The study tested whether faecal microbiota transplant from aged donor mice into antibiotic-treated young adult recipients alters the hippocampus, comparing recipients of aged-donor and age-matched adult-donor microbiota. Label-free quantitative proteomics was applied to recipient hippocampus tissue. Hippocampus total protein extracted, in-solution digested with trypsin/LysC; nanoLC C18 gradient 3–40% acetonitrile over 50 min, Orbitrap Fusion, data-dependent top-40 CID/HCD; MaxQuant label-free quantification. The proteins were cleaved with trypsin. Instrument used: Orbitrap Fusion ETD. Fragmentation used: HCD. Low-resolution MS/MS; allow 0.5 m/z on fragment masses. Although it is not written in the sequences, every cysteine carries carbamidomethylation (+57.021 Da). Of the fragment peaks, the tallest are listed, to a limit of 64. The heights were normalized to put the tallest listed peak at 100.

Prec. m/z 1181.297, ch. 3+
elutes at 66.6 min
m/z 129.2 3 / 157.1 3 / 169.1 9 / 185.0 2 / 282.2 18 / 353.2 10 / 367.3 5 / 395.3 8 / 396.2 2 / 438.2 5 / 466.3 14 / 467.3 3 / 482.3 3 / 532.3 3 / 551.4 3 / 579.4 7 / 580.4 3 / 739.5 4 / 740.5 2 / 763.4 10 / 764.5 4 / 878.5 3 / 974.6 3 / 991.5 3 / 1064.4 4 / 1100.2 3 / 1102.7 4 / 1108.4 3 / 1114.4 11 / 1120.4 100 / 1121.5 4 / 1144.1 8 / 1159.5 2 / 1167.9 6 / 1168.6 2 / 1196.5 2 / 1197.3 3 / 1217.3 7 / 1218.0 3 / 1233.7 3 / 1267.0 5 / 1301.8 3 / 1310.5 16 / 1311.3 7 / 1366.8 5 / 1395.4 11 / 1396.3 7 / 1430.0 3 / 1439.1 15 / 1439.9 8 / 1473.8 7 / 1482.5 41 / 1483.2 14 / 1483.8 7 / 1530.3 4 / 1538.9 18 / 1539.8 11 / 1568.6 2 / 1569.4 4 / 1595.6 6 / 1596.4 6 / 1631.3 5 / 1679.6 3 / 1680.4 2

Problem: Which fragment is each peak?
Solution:
| m/z | ion |
|---|---|
| 763.4 | y7 |
| 878.5 | y8 |
| 991.5 | y9 |
| 1233.7 | y11 |
| 739.5 | y13^2 |
| 974.6 | y17^2 |
| 1217.3 | y21^2 |
| 1310.5 | y23^2 |
| 1366.8 | y24^2 |
| 1395.4 | y25^2 |
| 1439.1 | y26^2 |
| 1482.5 | y27^2 |
| 1538.9 | y28^2 |
| 1595.6 | y29^2 |
| 1679.6 | y31^2 |
| 1144.1 | y32^3 |
| 185.0 | b2 |
| 282.2 | b3 |
| 353.2 | b4 |
| 466.3 | b5 |
| 579.4 | b6 |
| 129.2 | y1-H2O |
| 157.1 | a2 |
| 551.4 | a6 |
| 1120.4 | y10 or y31^3 |
| 467.3 | b5 iso1 |
| 580.4 | b6 iso1 |
| 764.5 | y7 iso1 |

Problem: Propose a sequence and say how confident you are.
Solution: IAPALISSGISVVEQEKLDNLMLELDGTENKSK
Confidence: near certain, 99%

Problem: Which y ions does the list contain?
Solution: y7, y8, y9, y11, y13, y17, y21, y23, y24, y25, y26, y27, y28, y29, y31 and y32.

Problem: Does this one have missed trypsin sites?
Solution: 2 skipped, after K17 and K31.

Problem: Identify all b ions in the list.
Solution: b2, b3, b4, b5 and b6.

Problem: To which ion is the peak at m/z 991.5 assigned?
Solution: mz=991.5; ion=y9; description=the last 9 residues (LDGTENKSK), charge 1+